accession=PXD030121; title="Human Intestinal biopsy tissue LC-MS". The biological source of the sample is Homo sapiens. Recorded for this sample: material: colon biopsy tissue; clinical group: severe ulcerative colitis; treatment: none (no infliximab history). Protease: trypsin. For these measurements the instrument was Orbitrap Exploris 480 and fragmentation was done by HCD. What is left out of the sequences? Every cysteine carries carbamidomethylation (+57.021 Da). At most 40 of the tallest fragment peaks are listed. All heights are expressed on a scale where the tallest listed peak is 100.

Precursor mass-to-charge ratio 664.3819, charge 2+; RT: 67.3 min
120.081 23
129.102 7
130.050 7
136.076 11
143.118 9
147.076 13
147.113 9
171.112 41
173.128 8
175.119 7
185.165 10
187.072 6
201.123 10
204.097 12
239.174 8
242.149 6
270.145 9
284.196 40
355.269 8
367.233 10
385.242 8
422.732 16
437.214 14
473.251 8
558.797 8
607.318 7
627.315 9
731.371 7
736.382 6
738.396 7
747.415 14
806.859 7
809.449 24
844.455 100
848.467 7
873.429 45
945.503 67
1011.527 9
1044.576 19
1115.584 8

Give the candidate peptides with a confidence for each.
VALVTPPAVFDAK 99%

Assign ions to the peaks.
120.08 imm(F) | 129.10 y1-H2O | 143.12 a2 | 147.11 y1 | 171.11 b2 | 187.07 internal DA | 201.12 y2-NH3 | 284.20 b3 | 385.24 internal ALVT | 422.73 y8^2 | 473.25 y9^2 | 627.32 internal PPAVFD | 844.46 y8 | 945.50 y9 | 1044.58 y10

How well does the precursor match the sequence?
The deviation from the calculated m/z of 664.3846 is -4.1 ppm.